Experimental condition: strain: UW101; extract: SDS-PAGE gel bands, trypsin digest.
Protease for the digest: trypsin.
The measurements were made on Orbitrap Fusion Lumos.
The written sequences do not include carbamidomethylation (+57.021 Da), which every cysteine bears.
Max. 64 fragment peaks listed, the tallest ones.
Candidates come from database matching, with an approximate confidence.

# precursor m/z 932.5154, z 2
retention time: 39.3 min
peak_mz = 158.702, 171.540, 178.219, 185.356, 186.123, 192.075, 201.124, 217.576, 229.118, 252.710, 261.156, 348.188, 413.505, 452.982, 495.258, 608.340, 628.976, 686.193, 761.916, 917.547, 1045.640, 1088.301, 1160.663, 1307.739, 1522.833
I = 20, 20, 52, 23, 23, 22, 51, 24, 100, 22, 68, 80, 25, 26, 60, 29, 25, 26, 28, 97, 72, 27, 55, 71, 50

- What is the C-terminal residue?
  Lysine (K)

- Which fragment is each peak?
  261.156 = y3, 348.188 = y4, 495.258 = y5, 608.340 = y6, 917.547 = y9, 1045.640 = y10, 1160.663 = y11, 1307.739 = y12, 1522.833 = y14, 761.916 = y14++, 229.118 = b2, 186.123 = y2-H2O, 201.124 = a2

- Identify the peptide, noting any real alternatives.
  EVISQFDKPVLLFSGGK
Conf.: 0.99
Other contenders: none found

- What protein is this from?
  Sulfate adenylyltransferase subunit 2 (Fjoh_1502, A5FJT4), residues 20 to 36.

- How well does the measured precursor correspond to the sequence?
  Compared with the calculated m/z (932.5144), the error amounts to +1.1 ppm.